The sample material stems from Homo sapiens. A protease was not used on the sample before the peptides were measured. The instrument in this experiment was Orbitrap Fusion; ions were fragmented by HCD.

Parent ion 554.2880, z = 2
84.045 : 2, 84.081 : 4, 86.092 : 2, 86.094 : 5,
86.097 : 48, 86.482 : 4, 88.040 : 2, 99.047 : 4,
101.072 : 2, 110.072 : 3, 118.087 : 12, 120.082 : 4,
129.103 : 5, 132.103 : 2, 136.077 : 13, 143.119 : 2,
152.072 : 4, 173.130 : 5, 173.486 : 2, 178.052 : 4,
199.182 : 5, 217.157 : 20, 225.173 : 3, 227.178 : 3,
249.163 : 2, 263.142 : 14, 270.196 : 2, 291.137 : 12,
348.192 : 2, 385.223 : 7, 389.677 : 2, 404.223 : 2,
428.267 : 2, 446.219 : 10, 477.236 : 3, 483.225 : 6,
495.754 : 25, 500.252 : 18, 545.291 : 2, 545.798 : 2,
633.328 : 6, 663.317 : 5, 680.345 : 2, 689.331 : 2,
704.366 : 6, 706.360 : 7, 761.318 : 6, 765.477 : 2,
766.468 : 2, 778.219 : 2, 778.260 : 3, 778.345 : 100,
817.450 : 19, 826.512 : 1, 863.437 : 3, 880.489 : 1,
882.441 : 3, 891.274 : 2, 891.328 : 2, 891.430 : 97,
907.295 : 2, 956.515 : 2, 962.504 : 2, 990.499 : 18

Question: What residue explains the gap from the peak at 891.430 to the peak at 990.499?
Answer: The spacing comes out at 99.069. That corresponds to valine (V), residue mass 99.068.

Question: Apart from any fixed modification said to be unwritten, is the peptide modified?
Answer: Nope.

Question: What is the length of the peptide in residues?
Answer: It contains 9 residues.

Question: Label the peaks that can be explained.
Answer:
86.097 imm(L/I)
88.040 imm(D)
118.087 y1+
136.077 imm(Y)
217.157 y2+
270.196 b2+
385.223 b3+
389.677 b6++
446.219 b7++
483.225 b4-NH3+
495.754 b8++
500.252 b4+
545.291 parent-H2O++
545.798 parent-H2O++ M+1
663.317 b5+
761.318 b6-NH3+
778.345 b6+
863.437 a7+
891.430 b7+
962.504 a8+
990.499 b8+

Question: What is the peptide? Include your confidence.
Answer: {"RIDDYDIVV": "99%"}

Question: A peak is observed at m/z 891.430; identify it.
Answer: Ion b7+ is the peak at m/z 891.430: the first 7 residues (RIDDYDI), charge 1+.

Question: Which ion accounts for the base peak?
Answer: The signal at m/z 778.345 is annotated b6+: the first 6 residues (RIDDYD), charge 1+.